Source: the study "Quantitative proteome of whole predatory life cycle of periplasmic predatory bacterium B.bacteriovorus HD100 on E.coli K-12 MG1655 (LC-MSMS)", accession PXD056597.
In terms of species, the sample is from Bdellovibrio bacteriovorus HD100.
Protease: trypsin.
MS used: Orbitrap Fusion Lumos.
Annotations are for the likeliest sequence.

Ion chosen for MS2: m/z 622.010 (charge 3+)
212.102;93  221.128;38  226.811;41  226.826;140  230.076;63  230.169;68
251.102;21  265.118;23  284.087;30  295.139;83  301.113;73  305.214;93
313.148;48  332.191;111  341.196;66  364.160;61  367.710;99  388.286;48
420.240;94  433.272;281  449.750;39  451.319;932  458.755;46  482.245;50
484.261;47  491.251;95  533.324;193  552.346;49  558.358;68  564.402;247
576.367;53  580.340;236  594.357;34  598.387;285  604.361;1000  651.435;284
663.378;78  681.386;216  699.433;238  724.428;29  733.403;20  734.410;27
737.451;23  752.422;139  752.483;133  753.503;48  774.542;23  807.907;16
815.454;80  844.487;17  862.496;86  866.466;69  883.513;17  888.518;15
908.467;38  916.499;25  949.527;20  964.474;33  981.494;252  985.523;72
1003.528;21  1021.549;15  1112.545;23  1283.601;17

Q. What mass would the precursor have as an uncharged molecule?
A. 1863.008 Da, obtained as 3 × (m/z − 1.00728).

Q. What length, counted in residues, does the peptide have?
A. It contains 11 residues.

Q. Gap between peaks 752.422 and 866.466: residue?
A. The observed gap, 114.044, agrees with the residue mass of asparagine (N), 114.043.

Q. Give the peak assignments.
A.
- 451.319: y(1)
- 564.402: y(2)
- 651.435: y(3)
- 752.483: y(4)
- 883.513: y(5)
- 433.272: b(1)
- 580.340: b(2)
- 681.386: b(3)
- 752.422: b(4)
- 866.466: b(5)
- 981.494: b(6)
- 663.378: b(3)-H2O
- 734.410: b(4)-H2O
- 964.474: b(6)-NH3
- 552.346: a(2)
- 724.428: a(4)
- 230.076: int ND
- 301.113: int AND
- 305.214: cleaved tag

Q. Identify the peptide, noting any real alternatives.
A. [+304.2071]-QFTANDMTSLK[+304.2071]
Confidence: firm
Runners-up: -

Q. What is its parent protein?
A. Putative transporter (Bd0489, Q6MQH8), residues 153 to 163.

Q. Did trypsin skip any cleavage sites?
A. No missed cleavages.